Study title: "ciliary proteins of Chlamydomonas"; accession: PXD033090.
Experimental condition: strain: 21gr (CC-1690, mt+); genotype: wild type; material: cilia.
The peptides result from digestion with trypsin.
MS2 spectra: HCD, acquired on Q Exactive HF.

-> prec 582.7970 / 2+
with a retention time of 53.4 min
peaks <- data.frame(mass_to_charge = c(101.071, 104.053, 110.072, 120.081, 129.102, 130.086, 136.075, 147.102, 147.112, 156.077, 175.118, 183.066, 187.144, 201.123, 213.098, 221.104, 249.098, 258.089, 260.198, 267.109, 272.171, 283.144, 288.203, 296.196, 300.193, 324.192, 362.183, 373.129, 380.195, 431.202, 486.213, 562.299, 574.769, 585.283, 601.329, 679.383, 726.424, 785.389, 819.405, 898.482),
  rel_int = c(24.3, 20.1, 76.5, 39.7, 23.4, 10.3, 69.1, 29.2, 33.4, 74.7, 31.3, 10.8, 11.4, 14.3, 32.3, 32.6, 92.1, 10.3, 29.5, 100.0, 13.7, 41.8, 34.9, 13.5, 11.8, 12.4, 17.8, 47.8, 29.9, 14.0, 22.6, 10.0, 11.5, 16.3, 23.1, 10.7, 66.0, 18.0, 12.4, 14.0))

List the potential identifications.
EHLSIVIC(+57.02)GH
ID confidence: almost certain

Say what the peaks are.
y(1) +H (156.077), y(2) +G (213.098), y(3) +C(+57.02) (373.129), y(4) +I (486.213), y(5) +V (585.283), y(7) +SI (785.389), y(8) +L (898.482), b(2) +EH (267.109), b(3) +L (380.195), b(6) +SIV (679.383), b(2)-H2O (249.098), b(3)-H2O (362.183), b(5)-H2O (562.299), int. LS (201.123), int. SIV (300.193), imm H (110.072)